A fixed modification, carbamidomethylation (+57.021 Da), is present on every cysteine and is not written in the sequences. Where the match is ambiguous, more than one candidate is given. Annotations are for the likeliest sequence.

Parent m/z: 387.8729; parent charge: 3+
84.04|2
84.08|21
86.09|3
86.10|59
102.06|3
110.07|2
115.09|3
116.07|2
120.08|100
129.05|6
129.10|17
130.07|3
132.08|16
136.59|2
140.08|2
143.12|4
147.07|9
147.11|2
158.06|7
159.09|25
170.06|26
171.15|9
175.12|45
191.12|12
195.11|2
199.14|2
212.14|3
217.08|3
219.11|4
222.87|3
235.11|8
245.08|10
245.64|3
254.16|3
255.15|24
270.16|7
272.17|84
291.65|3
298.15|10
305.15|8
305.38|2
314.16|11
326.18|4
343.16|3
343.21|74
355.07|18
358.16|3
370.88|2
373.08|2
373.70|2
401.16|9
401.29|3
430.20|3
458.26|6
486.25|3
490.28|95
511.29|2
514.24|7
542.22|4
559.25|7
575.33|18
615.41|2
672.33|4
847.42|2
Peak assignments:
175.12,y1 +R
272.17,y2 +P
136.59,y2²⁺
343.21,y3 +A
490.28,y4 +F
245.64,y4²⁺
559.25,b4
672.33,b5 +L
254.16,y2-H2O
255.15,y2-NH3
326.18,y3-NH3
298.15,b2-NH3
542.22,b4-NH3
191.12,int(FA-CO)
217.08,int(DE-CO)
219.11,int(FA)
245.08,int(DE)
358.16,int(DEL)
486.25,int(KDEL)
84.04,imm(E-H2O)
84.08,imm(K-NH3)
86.10,imm(L/I)
102.06,imm(E)
120.08,imm(F)
159.09,imm(W)
Suggested sequence: WKDELFAPR, probability 0.99
Chemical formula: C55H80N14O14
Theoretical neutral mass: 1160.5978 Da
Matched intensity: 71%
Cleavages seen: 5 of 8
Protein's organism: Verticillium dahliae
Stretches of unproven order: W1-E4

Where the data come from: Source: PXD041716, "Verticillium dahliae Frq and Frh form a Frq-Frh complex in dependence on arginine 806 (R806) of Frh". Sampled organism(s): Verticillium dahliae JR2. Conditions of this sample: strain: JR2; material: mycelium; medium: simulated xylem medium; time: 2 days; extract: GFP pull-down eluate. Proteolysis: trypsin. Instrument: Q Exactive HF. Fragments with a clear isotope pattern were recalculated as singly charged ions.